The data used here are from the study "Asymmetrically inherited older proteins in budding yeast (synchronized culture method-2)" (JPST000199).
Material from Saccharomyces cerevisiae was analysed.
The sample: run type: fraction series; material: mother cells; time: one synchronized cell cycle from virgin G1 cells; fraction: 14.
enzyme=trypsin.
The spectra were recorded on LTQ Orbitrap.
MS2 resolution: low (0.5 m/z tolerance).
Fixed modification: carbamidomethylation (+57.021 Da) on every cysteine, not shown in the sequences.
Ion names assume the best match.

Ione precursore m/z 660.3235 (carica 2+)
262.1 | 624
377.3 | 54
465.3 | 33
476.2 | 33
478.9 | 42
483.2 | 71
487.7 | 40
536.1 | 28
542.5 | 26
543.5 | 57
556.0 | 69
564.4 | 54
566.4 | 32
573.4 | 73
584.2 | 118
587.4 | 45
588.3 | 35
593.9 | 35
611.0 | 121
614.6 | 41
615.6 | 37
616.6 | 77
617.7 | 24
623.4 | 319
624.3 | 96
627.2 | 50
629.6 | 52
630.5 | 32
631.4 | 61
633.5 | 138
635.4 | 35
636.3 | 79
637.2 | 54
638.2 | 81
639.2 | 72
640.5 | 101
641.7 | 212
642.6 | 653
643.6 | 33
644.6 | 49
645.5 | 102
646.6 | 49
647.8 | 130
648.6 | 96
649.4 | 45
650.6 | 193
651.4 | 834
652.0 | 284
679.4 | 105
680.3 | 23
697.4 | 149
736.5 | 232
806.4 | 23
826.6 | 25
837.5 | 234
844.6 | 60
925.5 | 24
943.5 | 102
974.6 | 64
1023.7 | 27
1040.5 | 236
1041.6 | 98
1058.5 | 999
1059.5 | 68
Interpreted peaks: 262.1 (y2), 377.3 (y3), 465.3 (b5-H2O), 476.2 (y4), 483.2 (b5), 487.7 (y8 2+), 584.2 (b6), 623.4 (y5), 624.3 (y5 iso1), 651.4 (prec-H2O 2+), 679.4 (b7-H2O), 697.4 (b7), 736.5 (y6), 837.5 (y7), 925.5 (b9-H2O), 943.5 (b9), 974.6 (y8), 1040.5 (b10-H2O), 1041.6 (b10-H2O iso1), 1058.5 (b10), 1059.5 (b10 iso1)
Proposed peptides:
1. SSGNHTIFVDSR, very strong, 99%
Formula: C55H86N18O20 | Calculated monoisotopic mass: 1318.6266 Da | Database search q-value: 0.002 | Protein's organism: Saccharomyces cerevisiae | Measured neutral mass: 1318.632 Da | Residues whose order the peaks leave open: S1-N4, S11-R12